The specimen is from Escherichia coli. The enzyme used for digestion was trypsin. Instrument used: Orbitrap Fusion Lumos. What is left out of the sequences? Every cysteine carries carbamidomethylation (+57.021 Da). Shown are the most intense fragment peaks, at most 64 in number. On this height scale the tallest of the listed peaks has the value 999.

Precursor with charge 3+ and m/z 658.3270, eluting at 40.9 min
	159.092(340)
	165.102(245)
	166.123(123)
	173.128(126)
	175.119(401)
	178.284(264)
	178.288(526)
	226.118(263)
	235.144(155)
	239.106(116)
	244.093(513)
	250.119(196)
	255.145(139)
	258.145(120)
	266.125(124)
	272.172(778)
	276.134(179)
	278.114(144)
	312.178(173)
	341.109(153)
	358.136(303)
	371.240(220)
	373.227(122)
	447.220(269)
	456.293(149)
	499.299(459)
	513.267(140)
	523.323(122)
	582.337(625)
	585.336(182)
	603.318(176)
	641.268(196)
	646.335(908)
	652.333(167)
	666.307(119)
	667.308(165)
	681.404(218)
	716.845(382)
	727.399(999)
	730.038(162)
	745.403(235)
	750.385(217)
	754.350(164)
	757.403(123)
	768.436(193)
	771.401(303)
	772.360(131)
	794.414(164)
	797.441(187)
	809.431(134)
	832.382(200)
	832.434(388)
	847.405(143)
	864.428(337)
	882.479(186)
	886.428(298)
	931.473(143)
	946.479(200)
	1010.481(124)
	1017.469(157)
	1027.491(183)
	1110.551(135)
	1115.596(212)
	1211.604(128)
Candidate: KLMTEFNYNSVM[Oxidation]QVPR
Confidence: very strong
Modified residues: oxidation on M12
Monoisotopic mass: 1971.9547 Da
Share of listed intensity explained: 39%
Backbone bonds with an ion: 12 of 15
Protein: Large ribosomal subunit protein uL5 (rplE, P62401)
Location: 15-30
Neutral mass: 1971.959 Da
Interpreted peaks: 175.12 is y1; 272.17 is y2; 371.24 is y3; 499.30 is y4; 646.34 is y5; 745.40 is y6; 832.43 is y7; 946.48 is y8; 373.23 is b3; 603.32 is b5; 750.39 is b6; 864.43 is b7; 1027.49 is b8; 255.15 is y2-NH3; 582.34 is y5-CH4SO; 681.40 is y6-CH4SO; 768.44 is y7-CH4SO; 882.48 is y8-CH4SO; 847.41 is b7-NH3